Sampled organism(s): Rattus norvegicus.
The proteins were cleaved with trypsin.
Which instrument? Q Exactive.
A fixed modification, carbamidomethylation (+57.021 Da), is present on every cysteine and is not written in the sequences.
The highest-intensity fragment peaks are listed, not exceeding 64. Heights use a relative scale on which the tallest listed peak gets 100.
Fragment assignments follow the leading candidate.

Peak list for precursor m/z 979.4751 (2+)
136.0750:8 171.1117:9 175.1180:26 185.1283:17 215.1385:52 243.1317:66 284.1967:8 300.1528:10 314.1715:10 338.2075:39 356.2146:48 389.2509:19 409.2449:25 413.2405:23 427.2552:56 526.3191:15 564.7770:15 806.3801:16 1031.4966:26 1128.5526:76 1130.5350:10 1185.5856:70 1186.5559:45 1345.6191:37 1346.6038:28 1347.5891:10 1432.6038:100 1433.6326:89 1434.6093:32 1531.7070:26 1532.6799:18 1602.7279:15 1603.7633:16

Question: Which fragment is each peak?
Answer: 175.1180 (y1+ +R), 389.2509 (y3+ +TI), 806.3801 (y6+ +CQE), 1031.4966 (y8+ +PQ), 1128.5526 (y9+ +P), 564.7770 (y9++), 1185.5856 (y10+ +G), 1345.6191 (y11+ +C), 1432.6038 (y12+ +S), 1531.7070 (y13+ +V), 1602.7279 (y14+ +A), 243.1317 (b2+ +EI), 356.2146 (b3+ +I), 427.2552 (b4+ +A), 526.3191 (b5+ +V), 338.2075 (b3-H2O+), 409.2449 (b4-H2O+), 215.1385 (a2+), 171.1117 (int. AV), 185.1283 (int. IA), 284.1967 (int. IAV)

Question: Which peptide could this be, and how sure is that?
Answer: EIIAVSCGPPQCQETIR
Conf.: very high

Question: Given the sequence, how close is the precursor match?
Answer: Theoretical m/z 979.4771; mass error -2.1 ppm.

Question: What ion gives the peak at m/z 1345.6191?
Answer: Identity of m/z 1345.6191: y11+ - the last 11 residues (CGPPQCQETIR), charge 1+.

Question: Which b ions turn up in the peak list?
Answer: b2, b3, b4 and b5.

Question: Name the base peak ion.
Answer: m/z 1432.6038 is assigned as y12+, that is, the last 12 residues (SCGPPQCQETIR), charge 1+.